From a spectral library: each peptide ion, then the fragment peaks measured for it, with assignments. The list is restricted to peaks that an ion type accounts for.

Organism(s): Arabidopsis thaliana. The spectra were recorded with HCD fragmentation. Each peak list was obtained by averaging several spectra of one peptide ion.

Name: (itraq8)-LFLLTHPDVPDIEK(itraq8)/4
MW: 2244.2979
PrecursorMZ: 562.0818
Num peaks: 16
102.05 24 imm(E)
110.07 87 imm(H)
185.09 16 internal-PD-CO
213.09 100 internal-PD
235.12 8 internal-HP
305.21 10 whole tag
312.15 36 internal-PDV
418.29 56 b1
451.31 59 y1
565.36 42 b2
580.35 21 y2
621.36 51 b8(2+)
678.45 48 b3
791.53 35 b4
874.56 36 b5-H2O
892.58 27 b5
Posterior probability: 99%

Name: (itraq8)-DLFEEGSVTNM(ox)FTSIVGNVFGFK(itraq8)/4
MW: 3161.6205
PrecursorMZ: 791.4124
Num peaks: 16
102.05 23 imm(E)
262.08 19 internal-NM(ox)
271.14 21 internal-VGN
420.23 100 b1
451.31 68 y1
533.32 77 b2
598.38 24 y2
652.39 21 a3
655.40 61 y3
680.39 66 b3
802.47 43 y4
809.43 63 b4
938.47 29 b5
995.49 21 b6
1064.51 35 b7-H2O
1082.52 24 b7
Posterior probability: 99%